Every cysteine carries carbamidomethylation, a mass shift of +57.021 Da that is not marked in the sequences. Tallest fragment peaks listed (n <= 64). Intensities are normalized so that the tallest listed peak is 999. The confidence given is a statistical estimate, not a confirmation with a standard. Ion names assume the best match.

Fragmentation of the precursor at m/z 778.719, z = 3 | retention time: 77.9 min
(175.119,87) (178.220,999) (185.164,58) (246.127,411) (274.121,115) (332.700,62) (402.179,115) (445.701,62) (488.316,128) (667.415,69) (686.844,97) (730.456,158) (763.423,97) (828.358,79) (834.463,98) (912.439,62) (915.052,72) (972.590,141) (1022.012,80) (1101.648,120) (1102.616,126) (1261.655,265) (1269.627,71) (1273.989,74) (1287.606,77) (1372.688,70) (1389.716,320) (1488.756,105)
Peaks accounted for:
175.12 y1
488.32 y4
730.46 y5
972.59 y7
1261.66 y9
1389.72 y10
274.12 b2
402.18 b3
1372.69 y10-NH3
686.84 y10-NH3(2+)
1022.01 y16-H2O(2+)
828.36 b7-H2O
246.13 a2
What it could be:
1) CLQEESVVQCEELK(gg)SLLR (very strong, 99%)
Monoisotopic mass: 2333.1355 Da; Explained intensity: 49%; Backbone bonds with an ion: 8 of 17; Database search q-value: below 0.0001; Protein: GRIP and coiled-coil domain-containing protein 2 (GCC2, Q8IWJ2); Location: 817-834; Species: Homo sapiens; Stretches of unproven order: C1-L2, E4-V8, C10-E11, E12-L13, S15-L17

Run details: Species: Homo sapiens. Conditions of this sample: strain: HEK293T; material: cells; genotype: mysterin ATPase mutant (K2426A/K2775A) overexpression; extract: K-ε-GG ubiquitin remnant peptide enrichment. Proteins were proteolysed with trypsin. Which instrument and fragmentation? Orbitrap Fusion Lumos and HCD.